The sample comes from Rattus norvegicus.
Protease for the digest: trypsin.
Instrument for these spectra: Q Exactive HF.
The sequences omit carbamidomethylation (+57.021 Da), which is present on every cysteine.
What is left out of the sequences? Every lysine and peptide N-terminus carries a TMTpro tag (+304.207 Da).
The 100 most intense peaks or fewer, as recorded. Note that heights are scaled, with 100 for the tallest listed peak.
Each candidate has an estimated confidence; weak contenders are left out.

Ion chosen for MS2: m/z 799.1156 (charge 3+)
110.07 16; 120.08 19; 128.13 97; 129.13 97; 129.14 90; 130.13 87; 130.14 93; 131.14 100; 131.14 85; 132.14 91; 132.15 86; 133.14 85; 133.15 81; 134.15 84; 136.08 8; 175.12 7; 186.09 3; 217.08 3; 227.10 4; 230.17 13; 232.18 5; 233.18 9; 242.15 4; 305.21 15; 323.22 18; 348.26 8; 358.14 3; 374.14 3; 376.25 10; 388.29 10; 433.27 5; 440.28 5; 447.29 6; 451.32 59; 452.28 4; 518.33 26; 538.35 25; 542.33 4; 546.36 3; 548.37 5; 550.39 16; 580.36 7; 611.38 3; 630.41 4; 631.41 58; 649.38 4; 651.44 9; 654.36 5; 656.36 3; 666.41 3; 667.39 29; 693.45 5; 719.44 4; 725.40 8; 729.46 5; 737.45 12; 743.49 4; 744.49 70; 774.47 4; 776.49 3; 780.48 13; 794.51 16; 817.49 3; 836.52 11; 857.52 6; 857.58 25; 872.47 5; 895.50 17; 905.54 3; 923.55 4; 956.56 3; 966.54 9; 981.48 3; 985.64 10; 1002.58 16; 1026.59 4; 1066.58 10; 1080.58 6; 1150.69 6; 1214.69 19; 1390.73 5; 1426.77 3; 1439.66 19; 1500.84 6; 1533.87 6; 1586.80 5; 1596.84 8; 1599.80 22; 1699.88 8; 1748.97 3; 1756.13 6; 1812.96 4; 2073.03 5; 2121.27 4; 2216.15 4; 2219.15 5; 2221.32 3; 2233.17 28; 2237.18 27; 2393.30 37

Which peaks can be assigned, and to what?
451.32 y_1 | 538.35 y_2 | 667.39 y_3 | 780.48 y_4 | 895.50 y_5 | 966.54 y_6 | 1080.58 y_7 | 376.25 b_1 | 447.29 b_2 | 518.33 b_3 | 631.41 b_4 | 744.49 b_5 | 857.58 b_6 | 985.64 b_7 | 1500.84 b_12 | 649.38 y_3-H2O | 348.26 a_1 | 186.09 internal NA | 217.08 internal DT | 242.15 internal LQ | 358.14 internal QND | 305.21 cleaved tag | 128.13 reporter ion | 129.13 reporter ion | 129.14 reporter ion | 130.13 reporter ion | 130.14 reporter ion | 131.14 reporter ion | 131.14 reporter ion | 132.14 reporter ion | 132.15 reporter ion | 133.14 reporter ion | 133.15 reporter ion | 134.15 reporter ion

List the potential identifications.
#1 AAALLLQNDTNADIESK - near certain, 99%

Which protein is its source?
Ankyrin-3 (Ank3, O70511), residues 217 to 233; number of other genes with the same peptide: 1.

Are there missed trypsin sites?
No.